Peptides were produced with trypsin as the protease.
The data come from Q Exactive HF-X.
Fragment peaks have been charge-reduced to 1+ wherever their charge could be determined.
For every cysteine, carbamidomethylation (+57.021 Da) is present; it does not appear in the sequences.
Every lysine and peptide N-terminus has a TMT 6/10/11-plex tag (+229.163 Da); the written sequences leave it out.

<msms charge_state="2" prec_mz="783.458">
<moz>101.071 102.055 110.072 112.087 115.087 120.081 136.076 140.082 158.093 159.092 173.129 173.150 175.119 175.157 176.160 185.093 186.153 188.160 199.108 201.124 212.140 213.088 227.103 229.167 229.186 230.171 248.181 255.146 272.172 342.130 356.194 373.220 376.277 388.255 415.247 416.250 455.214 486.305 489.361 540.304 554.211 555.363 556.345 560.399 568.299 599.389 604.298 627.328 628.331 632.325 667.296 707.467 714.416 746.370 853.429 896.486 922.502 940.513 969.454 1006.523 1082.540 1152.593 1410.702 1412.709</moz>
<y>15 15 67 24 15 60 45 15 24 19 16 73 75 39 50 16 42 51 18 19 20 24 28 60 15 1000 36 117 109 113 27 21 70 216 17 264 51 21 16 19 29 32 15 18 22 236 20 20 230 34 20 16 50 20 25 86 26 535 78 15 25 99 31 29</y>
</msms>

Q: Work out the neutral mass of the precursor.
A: The m/z less the proton mass (1.00728), all multiplied by 2, is 1564.901 Da.

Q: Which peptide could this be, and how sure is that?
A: {"WTDNIFAIK": "99%"}

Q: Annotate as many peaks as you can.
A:
- Imm-F, 120.081
- Imm-W, 159.092
- cleaved tag, 230.171
- y1, 376.277
- a1, 388.255
- b1, 416.250
- y2, 489.361
- y3, 560.399
- b3, 632.325
- y4, 707.467
- b4, 746.370
- b6, 1006.523

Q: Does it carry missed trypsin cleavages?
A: None were missed.

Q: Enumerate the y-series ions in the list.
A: y1, y2, y3 and y4.